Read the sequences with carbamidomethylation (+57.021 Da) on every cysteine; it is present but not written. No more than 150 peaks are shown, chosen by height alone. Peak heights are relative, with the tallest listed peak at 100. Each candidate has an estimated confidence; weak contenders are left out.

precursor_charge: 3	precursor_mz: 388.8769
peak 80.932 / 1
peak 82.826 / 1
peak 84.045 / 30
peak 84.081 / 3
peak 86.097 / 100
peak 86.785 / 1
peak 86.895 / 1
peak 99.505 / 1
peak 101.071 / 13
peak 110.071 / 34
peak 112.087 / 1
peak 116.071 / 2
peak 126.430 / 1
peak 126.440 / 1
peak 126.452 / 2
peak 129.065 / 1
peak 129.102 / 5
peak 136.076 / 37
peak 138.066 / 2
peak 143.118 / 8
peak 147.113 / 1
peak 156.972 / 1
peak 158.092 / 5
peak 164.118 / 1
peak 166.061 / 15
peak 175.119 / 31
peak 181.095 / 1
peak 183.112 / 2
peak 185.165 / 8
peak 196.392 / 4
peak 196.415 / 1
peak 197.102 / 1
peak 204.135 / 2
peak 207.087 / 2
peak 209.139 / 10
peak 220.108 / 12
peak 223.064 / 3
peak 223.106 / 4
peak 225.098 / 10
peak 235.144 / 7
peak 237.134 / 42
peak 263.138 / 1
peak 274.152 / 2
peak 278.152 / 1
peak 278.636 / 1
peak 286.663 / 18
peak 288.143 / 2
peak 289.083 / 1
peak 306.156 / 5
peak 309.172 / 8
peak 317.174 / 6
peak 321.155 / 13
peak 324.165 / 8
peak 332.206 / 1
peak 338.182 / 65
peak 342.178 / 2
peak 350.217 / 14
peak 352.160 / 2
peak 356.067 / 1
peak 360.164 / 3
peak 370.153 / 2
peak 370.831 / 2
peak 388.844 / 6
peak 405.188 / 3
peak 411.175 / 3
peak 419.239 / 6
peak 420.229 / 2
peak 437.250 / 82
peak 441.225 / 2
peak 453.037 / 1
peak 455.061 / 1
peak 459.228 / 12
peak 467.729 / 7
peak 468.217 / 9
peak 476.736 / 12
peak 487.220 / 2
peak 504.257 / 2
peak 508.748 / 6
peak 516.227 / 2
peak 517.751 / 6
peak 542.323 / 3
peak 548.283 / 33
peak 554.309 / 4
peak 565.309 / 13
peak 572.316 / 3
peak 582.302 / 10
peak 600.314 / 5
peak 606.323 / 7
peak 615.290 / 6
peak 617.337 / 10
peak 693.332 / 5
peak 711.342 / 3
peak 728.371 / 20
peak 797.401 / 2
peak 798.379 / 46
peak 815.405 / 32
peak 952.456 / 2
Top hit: IVHSYQVYR
Certainty: 99%
Elemental formula: C54H81N15O14 | Matched intensity: 78% | Bonds covered: 7 of 8 | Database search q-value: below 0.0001 | Taxon: Sordaria macrospora | Order not shown by the fragments: I1-V2
Marked peaks: 175.119 = y1, 338.182 = y2, 565.309 = y4, 815.405 = y6, 952.456 = y7, 476.736 = y7²⁺, 350.217 = b3, 437.250 = b4, 600.314 = b5, 728.371 = b6, 158.092 = y1-NH3, 321.155 = y2-NH3, 548.283 = y4-NH3, 798.379 = y6-NH3, 467.729 = y7-H2O²⁺, 468.217 = y7-NH3²⁺, 517.751 = y8-NH3²⁺, 332.206 = b3-H2O, 419.239 = b4-H2O, 582.302 = b5-H2O, 711.342 = b6-NH3, 185.165 = a2, 572.316 = a5, 197.102 = int(HS-CO), 207.087 = int(HS-H2O), 209.139 = int(VH-CO), 225.098 = int(HS), 235.144 = int(VY-CO), 237.134 = int(VH), 263.138 = int(VY), 306.156 = int(VHS-H2O), 324.165 = int(VHS), 84.045 = imm. Q-NH3, 86.097 = imm. L/I, 101.071 = imm. Q, 110.071 = imm. H, 112.087 = imm. R-NH3, 136.076 = imm. Y

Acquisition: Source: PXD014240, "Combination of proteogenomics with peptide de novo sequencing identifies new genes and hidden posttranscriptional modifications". Sample origin: Sordaria macrospora. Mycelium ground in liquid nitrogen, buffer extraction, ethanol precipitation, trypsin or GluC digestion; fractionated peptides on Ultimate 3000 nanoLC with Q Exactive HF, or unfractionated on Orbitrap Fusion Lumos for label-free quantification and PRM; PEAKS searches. Sample details: strain: R19027 (wild type); genotype: wild type; genome: PRJNA391581; material: mycelium; time: 7 days; medium: BMM liquid medium; method: trypsin digestion, pH 8. Proteins were cut into peptides with trypsin.